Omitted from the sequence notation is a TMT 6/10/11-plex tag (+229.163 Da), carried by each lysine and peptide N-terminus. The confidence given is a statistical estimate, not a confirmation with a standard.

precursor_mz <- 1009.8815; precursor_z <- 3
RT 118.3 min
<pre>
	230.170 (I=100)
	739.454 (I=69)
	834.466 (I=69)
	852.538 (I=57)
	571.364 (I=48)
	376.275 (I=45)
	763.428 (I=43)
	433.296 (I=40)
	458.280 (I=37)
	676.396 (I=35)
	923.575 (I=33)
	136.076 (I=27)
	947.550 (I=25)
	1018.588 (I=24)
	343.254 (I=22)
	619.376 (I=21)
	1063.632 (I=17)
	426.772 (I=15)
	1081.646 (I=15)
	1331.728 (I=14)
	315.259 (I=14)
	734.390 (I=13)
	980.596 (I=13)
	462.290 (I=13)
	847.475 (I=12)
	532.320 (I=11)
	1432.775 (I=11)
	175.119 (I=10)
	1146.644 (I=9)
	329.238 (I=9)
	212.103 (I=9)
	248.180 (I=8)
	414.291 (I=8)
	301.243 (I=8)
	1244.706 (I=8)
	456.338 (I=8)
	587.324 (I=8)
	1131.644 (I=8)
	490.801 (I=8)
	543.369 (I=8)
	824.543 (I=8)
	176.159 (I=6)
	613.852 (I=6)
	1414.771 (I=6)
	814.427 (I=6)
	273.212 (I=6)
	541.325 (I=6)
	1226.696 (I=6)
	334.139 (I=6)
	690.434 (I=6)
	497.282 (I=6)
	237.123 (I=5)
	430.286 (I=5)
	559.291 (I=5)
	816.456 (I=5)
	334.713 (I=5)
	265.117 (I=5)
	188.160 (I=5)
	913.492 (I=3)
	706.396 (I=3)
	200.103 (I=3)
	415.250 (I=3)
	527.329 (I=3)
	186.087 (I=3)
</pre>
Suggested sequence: VELPAIAGTYSTYTGQQAIASGWGK - high, 99%
Precursor mass error: +3.6 ppm; From protein: GH01508p (Jon65Aiii, Q9VRS7); Location: 146-170; Protein's organism: Drosophila melanogaster; Precursor neutral mass: 3026.623 Da
Annotation: 376.28 is y1, 433.30 is y2, 619.38 is y3, 676.40 is y4, 763.43 is y5, 834.47 is y6, 947.55 is y7, 1018.59 is y8, 1146.64 is y9, 329.24 is b1, 458.28 is b2, 571.36 is b3, 739.45 is b5, 852.54 is b6, 923.58 is b7, 980.60 is b8, 1081.65 is b9, 1244.71 is b10, 1331.73 is b11, 1432.78 is b12, 816.46 is y6-H2O, 1063.63 is b9-H2O, 1226.70 is b10-H2O, 1414.77 is b12-H2O, 301.24 is a1, 430.29 is a2, 543.37 is a3, 824.54 is a6, 186.09 is internal GQ, 200.10 is internal QA, 237.12 is internal TY-CO, 265.12 is internal TY, 136.08 is Imm-Y, 230.17 is tag ion

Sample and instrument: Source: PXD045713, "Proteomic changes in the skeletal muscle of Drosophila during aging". The sample was prepared from Drosophila melanogaster. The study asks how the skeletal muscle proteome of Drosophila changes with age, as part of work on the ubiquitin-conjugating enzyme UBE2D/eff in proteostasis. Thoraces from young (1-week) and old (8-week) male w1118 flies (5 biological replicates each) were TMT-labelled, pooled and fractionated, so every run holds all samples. Experimental condition: run type: fraction series; strain: w1118; material: thorax (skeletal muscle), male; mixed conditions: age 1 week and 8 weeks; fraction: 6. The digestion used trypsin. Measured on Orbitrap Fusion (HCD).